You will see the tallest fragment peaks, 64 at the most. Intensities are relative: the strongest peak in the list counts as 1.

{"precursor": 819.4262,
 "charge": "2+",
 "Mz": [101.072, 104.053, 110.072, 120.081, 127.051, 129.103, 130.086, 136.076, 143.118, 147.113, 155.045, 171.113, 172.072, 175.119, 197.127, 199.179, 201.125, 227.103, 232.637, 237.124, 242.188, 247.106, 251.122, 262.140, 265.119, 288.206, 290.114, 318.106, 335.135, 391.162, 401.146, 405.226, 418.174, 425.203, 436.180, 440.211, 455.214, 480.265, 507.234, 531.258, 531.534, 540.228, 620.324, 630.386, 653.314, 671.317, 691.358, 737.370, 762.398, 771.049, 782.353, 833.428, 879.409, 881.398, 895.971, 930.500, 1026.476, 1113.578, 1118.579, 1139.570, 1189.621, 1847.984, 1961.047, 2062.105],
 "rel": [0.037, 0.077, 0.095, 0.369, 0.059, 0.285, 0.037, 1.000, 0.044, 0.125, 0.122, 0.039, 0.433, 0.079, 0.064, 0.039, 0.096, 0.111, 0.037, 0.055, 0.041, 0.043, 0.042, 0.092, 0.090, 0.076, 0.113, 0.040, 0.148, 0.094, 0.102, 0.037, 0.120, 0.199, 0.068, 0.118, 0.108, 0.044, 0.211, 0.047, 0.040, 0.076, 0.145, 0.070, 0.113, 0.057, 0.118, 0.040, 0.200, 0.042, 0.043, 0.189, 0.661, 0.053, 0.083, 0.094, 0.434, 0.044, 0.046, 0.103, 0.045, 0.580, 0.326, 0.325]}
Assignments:
imm. Q 101.072
imm. F 120.081
y1-H2O+ 129.103
y1-NH3+ 130.086
imm. Y 136.076
y1+ 147.113
y2+ 262.140
y3+ 425.203
y7++ 440.211
int. PEID 455.214
y4+ 540.228
y5+ 653.314
b12-H2O++ 737.370
y6+ 782.353
y7+ 879.409
y8+ 1026.476
y9+ 1139.570
Proposed peptide: KEQLIFPEIDYDK (very strong)
Precursor error: +1.8 ppm | Cleavages seen: 9 of 12 | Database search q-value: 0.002 | Measured neutral mass: 1636.838 Da | Stretches of unproven order: K1-L4

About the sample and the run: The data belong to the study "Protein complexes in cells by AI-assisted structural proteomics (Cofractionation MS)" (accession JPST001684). The sample was taken from Bacillus subtilis subsp. subtilis str. 168. Conditions of this sample: strain: 168. Digestion: trypsin. Instrument: Q Exactive.